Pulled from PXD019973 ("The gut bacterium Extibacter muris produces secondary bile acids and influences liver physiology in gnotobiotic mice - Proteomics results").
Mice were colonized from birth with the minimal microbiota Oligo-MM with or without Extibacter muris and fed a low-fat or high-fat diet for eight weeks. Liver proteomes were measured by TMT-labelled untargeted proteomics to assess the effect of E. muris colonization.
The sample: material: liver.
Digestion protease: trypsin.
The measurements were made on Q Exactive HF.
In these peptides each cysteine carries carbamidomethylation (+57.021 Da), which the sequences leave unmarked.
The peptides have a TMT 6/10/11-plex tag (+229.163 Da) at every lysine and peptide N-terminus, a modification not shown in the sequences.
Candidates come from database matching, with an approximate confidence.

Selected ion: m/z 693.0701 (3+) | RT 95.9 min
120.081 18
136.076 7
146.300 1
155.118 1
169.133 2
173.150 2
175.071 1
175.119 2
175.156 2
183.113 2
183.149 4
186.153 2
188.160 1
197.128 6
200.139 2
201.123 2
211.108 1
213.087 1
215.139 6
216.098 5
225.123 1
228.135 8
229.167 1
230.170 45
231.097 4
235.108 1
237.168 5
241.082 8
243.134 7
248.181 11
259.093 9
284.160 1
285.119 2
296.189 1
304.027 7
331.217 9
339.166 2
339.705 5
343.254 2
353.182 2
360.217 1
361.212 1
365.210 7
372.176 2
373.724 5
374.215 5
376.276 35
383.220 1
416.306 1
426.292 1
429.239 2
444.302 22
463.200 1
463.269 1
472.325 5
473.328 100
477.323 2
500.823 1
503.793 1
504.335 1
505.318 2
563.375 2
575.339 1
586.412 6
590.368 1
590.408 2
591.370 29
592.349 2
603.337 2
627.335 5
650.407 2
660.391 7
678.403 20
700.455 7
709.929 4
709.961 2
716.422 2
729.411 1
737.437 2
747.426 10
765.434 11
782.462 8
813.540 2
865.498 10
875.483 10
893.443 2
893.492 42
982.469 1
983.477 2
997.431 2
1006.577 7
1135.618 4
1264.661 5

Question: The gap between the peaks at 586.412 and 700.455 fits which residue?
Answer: It works out to 114.043, which fits asparagine (N) (residue mass 114.043).

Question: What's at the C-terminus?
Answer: Lysine [K].

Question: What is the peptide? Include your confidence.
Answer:
1. TLFSSQIEELNLPK [99%]

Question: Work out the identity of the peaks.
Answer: 120.081: imm. F | 175.071: int SS | 200.139: int LN-CO | 215.139: int IE-CO | 216.098: int SQ | 225.123: int IE-H2O | 228.135: int LN | 230.170: intact tag | 231.097: int EE-CO | 235.108: int FS | 237.168: y2++ | 241.082: int EE-H2O | 243.134: int IE | 259.093: int EE | 331.217: b1 | 372.176: int IEE | 376.276: y1 | 416.306: a2 | 426.292: b2-H2O | 444.302: b2 | 473.328: y2 | 563.375: a3 | 586.412: y3 | 591.370: b3 | 650.407: a4 | 660.391: b4-H2O | 678.403: b4 | 700.455: y4 | 737.437: a5 | 747.426: b5-H2O | 765.434: b5 | 813.540: y5 | 865.498: a6 | 875.483: b6-H2O | 893.492: b6 | 1006.577: b7 | 1135.618: b8 | 1264.661: b9

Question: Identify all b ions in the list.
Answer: b1, b2, b3, b4, b5, b6, b7, b8 and b9.

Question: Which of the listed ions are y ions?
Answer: y1, y2, y3, y4 and y5.

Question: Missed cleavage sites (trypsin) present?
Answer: Missed sites: 0.